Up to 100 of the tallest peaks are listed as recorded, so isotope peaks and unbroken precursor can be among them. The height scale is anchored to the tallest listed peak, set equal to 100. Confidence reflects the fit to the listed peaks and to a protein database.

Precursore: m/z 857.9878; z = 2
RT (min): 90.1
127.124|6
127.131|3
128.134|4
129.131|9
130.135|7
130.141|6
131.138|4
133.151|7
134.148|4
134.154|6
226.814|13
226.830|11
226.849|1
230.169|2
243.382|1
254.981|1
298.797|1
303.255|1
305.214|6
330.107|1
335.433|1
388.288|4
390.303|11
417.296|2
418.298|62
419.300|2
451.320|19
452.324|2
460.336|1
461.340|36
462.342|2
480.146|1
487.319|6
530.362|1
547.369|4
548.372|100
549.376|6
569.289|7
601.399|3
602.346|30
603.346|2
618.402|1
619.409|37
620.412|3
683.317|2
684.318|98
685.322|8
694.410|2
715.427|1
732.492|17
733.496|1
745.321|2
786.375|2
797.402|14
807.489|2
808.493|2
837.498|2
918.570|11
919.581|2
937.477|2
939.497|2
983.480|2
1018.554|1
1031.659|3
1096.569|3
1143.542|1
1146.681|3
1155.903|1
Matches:
  (tmtpro)-LC(triox)DLWLAPK(tmtpro)	fairly high
Modified residues: a TMTpro tag on the N-terminus, trioxidation on C2 and a TMTpro tag on K9; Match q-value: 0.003; Observed mass: 1713.961 Da; Order not fixed by the main ion series: none
Marked peaks: 548.372 y2, 684.318 b3, 418.298 b1, 619.409 y3, 451.320 y1, 732.492 y4, 797.402 b4, 918.570 y5, 390.303 a1, 129.131 reporter, 685.322 b3 iso1, 569.289 b2, 133.151 reporter, 130.135 reporter, 127.124 reporter, 130.141 reporter, 134.154 reporter, 549.376 y2 iso1, 305.214 intact tag, 134.148 reporter, 128.134 reporter, 131.138 reporter, 127.131 reporter, 1096.569 b6, 1031.659 y6, 620.412 y3 iso1, 1146.681 y7, 601.399 y3-H2O, 983.480 b5, 419.300 b1 iso1, 452.324 y1 iso1, 919.581 y5 iso1, 733.496 y4 iso1, 530.362 y2-H2O

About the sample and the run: Proteins were subjected to digestion with trypsin. The mass spectrometer used for acquisition was Orbitrap Fusion Lumos.